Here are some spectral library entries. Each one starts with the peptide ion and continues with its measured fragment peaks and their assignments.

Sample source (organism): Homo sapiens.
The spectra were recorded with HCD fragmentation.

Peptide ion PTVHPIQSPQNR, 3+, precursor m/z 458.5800
	110.07 [55] H immonium
	167.06 [6]
	171.11 [12] a2
	175.12 [12] y1
	183.15 [32] PI-CO internal
	211.14 [7] PI internal
	217.12 [28]
	225.04 [17]
	235.12 [6] HP internal
	237.13 [16] VH internal
	239.09 [17]
	245.11 [15]
	257.64 [28] y4²⁺
	280.16 [7] b3-H2O
	299.06 [15]
	309.19 [99]
	320.17 [7] TVH-H2O internal
	338.18 [27] TVH internal
	339.18 [14]
	387.22 [17] b7²⁺
	407.24 [19] a4
	417.22 [23] y3
	433.22 [14]
	435.23 [52] b4
	470.25 [12] y8²⁺
	514.27 [100] y4
	520.32 [7]
	529.78 [11] y9-H2O²⁺
	538.78 [18] y9²⁺
	601.31 [79] y5
	638.84 [13] y11²⁺
	644.36 [7]
	645.37 [16] b6
	712.34 [23] y6-NH3
	729.36 [90] y6
	731.36 [6]
	773.43 [6] b7
	842.45 [12] y7
	922.48 [15] y8-NH3
	939.50 [65] y8
Posterior probability: 0.99

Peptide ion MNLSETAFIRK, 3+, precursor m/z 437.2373
	102.06 [14] E immonium
	104.05 [100] M immonium
	120.08 [58] F immonium
	129.10 [34] y1-H2O
	130.09 [25] y1-NH3
	136.08 [11]
	147.11 [36] y1
	155.12 [12]
	173.13 [42] LS-CO internal
	183.11 [23] LS-H2O internal
	189.09 [11] SE-CO internal
	191.12 [28] AF-CO internal
	199.18 [26]
	200.14 [58] y3-NH3²⁺
	201.07 [20]
	201.12 [45] LS internal
	217.08 [17] SE internal
	219.11 [17] AF internal
	219.13 [39]
	228.13 [22] NL internal
	229.06 [14] b2-NH3
	246.09 [28] b2
	260.20 [12]
	282.19 [15] y4²⁺
	303.21 [15] y2
	368.23 [13] y6²⁺
	416.30 [25] y3
	423.75 [14] y7-H2O²⁺
	435.27 [12]
	467.26 [10] y8-H2O²⁺
	476.27 [29] y8²⁺
	532.81 [20] y9²⁺
	563.37 [55] y4
	572.31 [12]
	581.32 [13] y10-NH3²⁺
	616.37 [15]
	634.40 [42] y5
	735.45 [47] y6
	864.50 [25] y7
	951.53 [58] y8
Posterior probability: 0.99